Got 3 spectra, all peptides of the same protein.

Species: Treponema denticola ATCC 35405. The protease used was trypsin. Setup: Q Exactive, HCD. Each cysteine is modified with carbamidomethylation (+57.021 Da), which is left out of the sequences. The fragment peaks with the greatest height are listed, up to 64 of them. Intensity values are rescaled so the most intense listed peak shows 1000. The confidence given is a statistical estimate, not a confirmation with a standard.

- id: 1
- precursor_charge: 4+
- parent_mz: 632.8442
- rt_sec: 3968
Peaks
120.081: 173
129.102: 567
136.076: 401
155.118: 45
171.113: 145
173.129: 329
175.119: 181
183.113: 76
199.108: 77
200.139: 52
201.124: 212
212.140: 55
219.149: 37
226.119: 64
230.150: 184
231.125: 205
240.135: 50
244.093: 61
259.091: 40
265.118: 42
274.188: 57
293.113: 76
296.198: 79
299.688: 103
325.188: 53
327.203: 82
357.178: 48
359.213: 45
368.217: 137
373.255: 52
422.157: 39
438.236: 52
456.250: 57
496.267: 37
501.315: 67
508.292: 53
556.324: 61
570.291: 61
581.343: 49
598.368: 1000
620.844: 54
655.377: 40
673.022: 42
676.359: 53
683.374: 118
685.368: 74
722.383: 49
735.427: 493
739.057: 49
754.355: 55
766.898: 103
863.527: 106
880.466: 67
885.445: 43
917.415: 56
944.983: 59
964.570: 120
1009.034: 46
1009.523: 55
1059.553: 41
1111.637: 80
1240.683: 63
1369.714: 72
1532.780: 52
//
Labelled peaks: 175.119 [y1] | 274.188 [y2] | 373.255 [y3] | 501.315 [y4] | 598.368 [y5] | 299.688 [y5++] | 735.427 [y6] | 368.217 [y6++] | 863.527 [y7] | 964.570 [y8] | 1111.637 [y9] | 556.324 [y9++] | 1240.683 [y10] | 620.844 [y10++] | 1369.714 [y11] | 685.368 [y11++] | 1532.780 [y12] | 766.898 [y12++] | 880.466 [y14++] | 944.983 [y15++] | 1009.034 [y16++] | 673.022 [y16+++] | 1059.553 [y17++] | 739.057 [y18+++] | 201.124 [b2] | 581.343 [y5-NH3] | 676.359 [y11-H2O++] | 183.113 [b2-H2O] | 296.198 [b3-H2O] | 173.129 [a2] | 171.113 [int. PT-CO] | 199.108 [int. PT] | 212.140 [int. TK-H2O] | 226.119 [int. PQ] | 230.150 [int. TK] | 244.093 [int. EN] | 259.091 [int. EE] | 265.118 [int. YE-CO] | 293.113 [int. YE] | 325.188 [int. PQV] | 327.203 [int. PTK] | 357.178 [int. ENL] | 422.157 [int. YEE] | 570.291 [int. PTKEN] | 683.374 [int. PTKENL] | 120.081 [imm. F] | 136.076 [imm. Y]
Candidate peptides:
1. LSIPTKENLYEEFTKHPQVVR	0.99

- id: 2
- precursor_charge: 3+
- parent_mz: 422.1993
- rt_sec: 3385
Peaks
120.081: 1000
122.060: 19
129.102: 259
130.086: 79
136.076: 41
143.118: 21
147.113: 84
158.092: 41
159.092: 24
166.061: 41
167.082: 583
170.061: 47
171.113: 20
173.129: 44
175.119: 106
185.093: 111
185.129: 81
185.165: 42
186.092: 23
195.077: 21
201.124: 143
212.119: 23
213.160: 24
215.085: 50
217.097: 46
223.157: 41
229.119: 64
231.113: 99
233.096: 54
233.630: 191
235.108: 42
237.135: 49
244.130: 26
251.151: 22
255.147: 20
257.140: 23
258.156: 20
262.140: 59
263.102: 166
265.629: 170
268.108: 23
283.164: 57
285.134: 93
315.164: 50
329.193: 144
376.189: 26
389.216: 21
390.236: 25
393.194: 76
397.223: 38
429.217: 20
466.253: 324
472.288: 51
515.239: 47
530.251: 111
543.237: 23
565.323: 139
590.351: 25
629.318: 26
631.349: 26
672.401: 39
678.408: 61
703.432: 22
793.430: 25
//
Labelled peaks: 175.119 [y1] | 393.194 [y3] | 530.251 [y4] | 265.629 [y4++] | 629.318 [y5] | 315.164 [y5++] | 429.217 [y7++] | 158.092 [y1-NH3] | 258.156 [y2-CH4SO] | 329.193 [y3-CH4SO] | 466.253 [y4-CH4SO] | 233.630 [y4-CH4SO++] | 565.323 [y5-CH4SO] | 283.164 [y5-CH4SO++] | 678.408 [y6-CH4SO] | 793.430 [y7-CH4SO] | 233.096 [a2] | 376.189 [int. FDL] | 120.081 [imm. F]
Candidate peptides:
1. EMFDLVHAM(ox)R	0.99

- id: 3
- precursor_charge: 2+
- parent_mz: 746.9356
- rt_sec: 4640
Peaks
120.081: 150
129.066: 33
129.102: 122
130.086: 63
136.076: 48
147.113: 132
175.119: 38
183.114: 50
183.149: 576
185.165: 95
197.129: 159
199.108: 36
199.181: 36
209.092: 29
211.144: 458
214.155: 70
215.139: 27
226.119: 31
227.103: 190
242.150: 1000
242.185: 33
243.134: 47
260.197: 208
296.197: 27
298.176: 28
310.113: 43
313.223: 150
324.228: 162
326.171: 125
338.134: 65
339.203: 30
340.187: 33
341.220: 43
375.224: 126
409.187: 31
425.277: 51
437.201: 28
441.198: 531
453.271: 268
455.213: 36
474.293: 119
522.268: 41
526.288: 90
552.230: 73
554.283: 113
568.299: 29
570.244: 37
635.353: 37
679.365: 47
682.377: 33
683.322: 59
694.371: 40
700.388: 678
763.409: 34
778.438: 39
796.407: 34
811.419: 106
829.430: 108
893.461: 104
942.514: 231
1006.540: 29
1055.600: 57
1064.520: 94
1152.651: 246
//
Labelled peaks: 147.113 [y1] | 260.197 [y2] | 375.224 [y3] | 474.293 [y4] | 700.388 [y6] | 829.430 [y7] | 942.514 [y8] | 1055.600 [y9] | 1152.651 [y10] | 129.066 [b2] | 242.150 [b3] | 341.220 [b4] | 129.102 [y1-H2O] | 130.086 [y1-NH3] | 242.185 [y2-H2O] | 682.377 [y6-H2O] | 811.419 [y7-H2O] | 214.155 [a3] | 313.223 [a4] | 183.149 [int. PI-CO] | 197.129 [int. VP] | 199.108 [int. EP-CO] | 209.092 [int. EP-H2O] | 211.144 [int. PI] | 215.139 [int. IE-CO] | 227.103 [int. EP] | 243.134 [int. IE] | 324.228 [int. PII] | 326.171 [int. PEV] | 340.187 [int. IEP] | 441.198 [int. PEVD] | 453.271 [int. PIIE] | 455.213 [int. EPEV] | 554.283 [int. PEVDI] | 679.365 [int. PIIEPE]
Candidate peptides:
1. AGLVPIIEPEVDIK	0.99

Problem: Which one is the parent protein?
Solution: Fructose-bisphosphate aldolase class 1 (fda, Q73QV3).

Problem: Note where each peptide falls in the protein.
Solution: EMFDLVHAMR (45-54), AGLVPIIEPEVDIK (169-182), LSIPTKENLYEEFTKHPQVVR (214-234).

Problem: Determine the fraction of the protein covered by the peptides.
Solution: They cover 45 of 295 residues (15%).